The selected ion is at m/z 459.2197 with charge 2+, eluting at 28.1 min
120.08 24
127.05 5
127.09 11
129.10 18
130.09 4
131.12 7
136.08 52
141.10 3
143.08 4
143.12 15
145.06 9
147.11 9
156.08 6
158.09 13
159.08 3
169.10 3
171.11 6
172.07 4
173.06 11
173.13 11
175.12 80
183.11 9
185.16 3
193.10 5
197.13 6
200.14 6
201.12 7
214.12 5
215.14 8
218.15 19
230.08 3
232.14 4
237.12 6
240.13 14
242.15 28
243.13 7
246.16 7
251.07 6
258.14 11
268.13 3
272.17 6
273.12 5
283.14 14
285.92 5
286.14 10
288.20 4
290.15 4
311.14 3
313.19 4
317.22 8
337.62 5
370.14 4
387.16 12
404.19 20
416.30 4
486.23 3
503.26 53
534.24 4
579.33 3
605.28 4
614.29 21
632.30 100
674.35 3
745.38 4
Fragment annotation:
  175.12 y1 +R
  290.15 y2 +D
  404.19 y3 +N
  503.26 y4 +V
  632.30 y5 +E
  745.38 y6 +I
  173.06 b2 +DG
  286.14 b3 +I
  158.09 y1-NH3
  273.12 y2-NH3
  387.16 y3-NH3
  486.23 y4-NH3
  614.29 y5-H2O
  268.13 b3-H2O
  145.06 a2
  258.14 a3
  143.12 int(GI-CO)
  171.11 int(GI)
  214.12 int(VN)
  230.08 int(ND)
Putative peptide: DGIEVNDR, 99%
PTMs: none | Chemical formula: C36H60N12O16 | Mass error: -0.2 ppm | Intensity explained: 51% | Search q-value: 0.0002 | Source protein: RNA-splicing ligase RtcB homolog (PTSG_06172, F2UC58) | Location: 298-305 | Organism: Salpingoeca rosetta

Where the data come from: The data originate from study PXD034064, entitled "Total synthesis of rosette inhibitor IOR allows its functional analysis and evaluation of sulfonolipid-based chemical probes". Protease used: trypsin.